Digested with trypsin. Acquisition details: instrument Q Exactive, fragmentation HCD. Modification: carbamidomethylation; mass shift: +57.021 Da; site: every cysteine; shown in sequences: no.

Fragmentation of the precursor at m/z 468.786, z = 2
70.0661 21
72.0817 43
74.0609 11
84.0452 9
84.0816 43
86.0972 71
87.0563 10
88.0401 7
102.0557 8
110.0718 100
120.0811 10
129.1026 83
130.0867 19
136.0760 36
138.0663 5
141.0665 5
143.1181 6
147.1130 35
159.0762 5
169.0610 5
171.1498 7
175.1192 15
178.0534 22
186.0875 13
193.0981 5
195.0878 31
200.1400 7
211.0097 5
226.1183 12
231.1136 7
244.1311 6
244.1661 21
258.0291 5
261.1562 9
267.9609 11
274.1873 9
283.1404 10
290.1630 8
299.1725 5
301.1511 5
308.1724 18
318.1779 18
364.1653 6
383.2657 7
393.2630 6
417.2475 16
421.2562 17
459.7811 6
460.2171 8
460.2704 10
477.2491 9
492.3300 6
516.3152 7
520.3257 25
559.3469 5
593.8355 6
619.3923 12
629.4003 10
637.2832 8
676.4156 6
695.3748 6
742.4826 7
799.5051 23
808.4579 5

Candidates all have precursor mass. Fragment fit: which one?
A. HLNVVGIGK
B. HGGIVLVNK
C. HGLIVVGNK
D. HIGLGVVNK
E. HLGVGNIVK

Choice C, HGLIVVGNK. Matching b and y ions: 2 for A, 6 for B, 14 for C, 8 for D and 4 for E.

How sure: confident, 99%
Interpreted peaks: 72.0817 (imm. V); 84.0816 (imm. K-NH3); 86.0972 (imm. L/I); 87.0563 (imm. N); 110.0718 (imm. H); 129.1026 (y1-H2O); 130.0867 (y1-NH3); 147.1130 (y1); 195.0878 (b2); 244.1311 (y2-NH3); 261.1562 (y2); 290.1630 (b3-H2O); 301.1511 (y3-NH3); 308.1724 (b3); 318.1779 (y3); 383.2657 (GLIV internal); 393.2630 (a4); 417.2475 (y4); 421.2562 (b4); 459.7811 (parent-H2O++); 460.2704 (parent-NH3++); 492.3300 (a5); 516.3152 (y5); 520.3257 (b5); 619.3923 (b6); 629.4003 (y6); 676.4156 (b7); 742.4826 (y7); 799.5051 (y8)